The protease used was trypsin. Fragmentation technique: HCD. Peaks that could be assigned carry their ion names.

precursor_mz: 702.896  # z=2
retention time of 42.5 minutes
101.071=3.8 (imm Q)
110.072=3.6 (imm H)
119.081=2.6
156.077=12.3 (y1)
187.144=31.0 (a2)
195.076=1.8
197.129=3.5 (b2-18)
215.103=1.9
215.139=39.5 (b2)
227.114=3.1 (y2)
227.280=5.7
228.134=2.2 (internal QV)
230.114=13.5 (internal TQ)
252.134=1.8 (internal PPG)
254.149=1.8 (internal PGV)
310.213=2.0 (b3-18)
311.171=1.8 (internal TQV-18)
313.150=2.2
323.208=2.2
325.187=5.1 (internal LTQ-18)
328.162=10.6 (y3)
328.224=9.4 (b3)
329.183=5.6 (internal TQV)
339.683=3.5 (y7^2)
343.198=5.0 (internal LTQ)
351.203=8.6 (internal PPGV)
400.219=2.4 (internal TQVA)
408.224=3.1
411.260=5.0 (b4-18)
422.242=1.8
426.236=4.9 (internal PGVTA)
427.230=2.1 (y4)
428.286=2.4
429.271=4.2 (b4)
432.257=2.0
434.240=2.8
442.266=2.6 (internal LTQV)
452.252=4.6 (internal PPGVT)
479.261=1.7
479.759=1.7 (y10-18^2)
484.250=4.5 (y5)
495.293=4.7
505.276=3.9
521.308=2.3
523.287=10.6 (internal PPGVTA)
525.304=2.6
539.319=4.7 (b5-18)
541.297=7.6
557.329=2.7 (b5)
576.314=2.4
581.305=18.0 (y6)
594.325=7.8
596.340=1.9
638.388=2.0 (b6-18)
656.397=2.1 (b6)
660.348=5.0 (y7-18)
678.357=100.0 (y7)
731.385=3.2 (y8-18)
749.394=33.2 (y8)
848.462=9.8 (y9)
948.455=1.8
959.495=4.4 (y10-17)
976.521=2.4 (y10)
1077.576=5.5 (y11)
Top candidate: TLLTQVAPPGVTAH
Confidence in the match: 99%
Modifications: none
Theoretical neutral mass: 1403.7773 Da
Cleavages seen: 12 of 13
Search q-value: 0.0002
Observed mass: 1403.777 Da
Termini: one end was not made by the enzyme
Order taken from the database: T1-L2